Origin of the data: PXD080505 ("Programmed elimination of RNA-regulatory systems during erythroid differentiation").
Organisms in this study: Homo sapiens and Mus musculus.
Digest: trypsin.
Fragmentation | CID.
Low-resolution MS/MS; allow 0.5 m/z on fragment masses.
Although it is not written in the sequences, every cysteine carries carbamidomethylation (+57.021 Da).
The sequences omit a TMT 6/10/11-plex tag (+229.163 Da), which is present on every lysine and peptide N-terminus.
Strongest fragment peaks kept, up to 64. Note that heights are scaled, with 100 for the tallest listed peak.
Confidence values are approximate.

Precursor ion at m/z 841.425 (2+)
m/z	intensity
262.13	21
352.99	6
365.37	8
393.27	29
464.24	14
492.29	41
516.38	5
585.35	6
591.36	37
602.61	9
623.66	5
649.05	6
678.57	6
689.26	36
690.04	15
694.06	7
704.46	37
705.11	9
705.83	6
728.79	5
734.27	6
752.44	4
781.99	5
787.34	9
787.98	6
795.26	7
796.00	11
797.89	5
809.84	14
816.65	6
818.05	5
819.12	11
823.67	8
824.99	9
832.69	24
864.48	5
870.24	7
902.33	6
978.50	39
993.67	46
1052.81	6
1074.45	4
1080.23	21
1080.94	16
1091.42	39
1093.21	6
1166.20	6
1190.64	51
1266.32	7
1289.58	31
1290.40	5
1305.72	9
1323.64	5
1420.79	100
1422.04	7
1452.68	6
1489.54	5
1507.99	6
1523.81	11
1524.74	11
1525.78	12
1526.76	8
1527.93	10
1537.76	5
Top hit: YVVLCESPQDSR [firm]
Mods: only the fixed ones
Theoretical neutral mass: 1680.8344 Da
Bonds covered: 8 of 11
Protein: TBC1 domain family member 15 (Tbc1d15, Q9CXF4)
Protein positions: 180-191
Precursor neutral mass: 1680.835 Da
Annotation: y2 262.13, y6 689.26, y8 978.50, y9 1091.42, y10 1190.64, y11 1289.58, b1 393.27, b2 492.29, b3 591.36, b4 704.46, b5 864.48, b6 993.67, b9 1305.72, b10 1420.79, y5-17 585.35, y9-17 1074.45, a1 365.37, a2 464.24, precursor-18(2+) 832.69, y11 13C 1290.40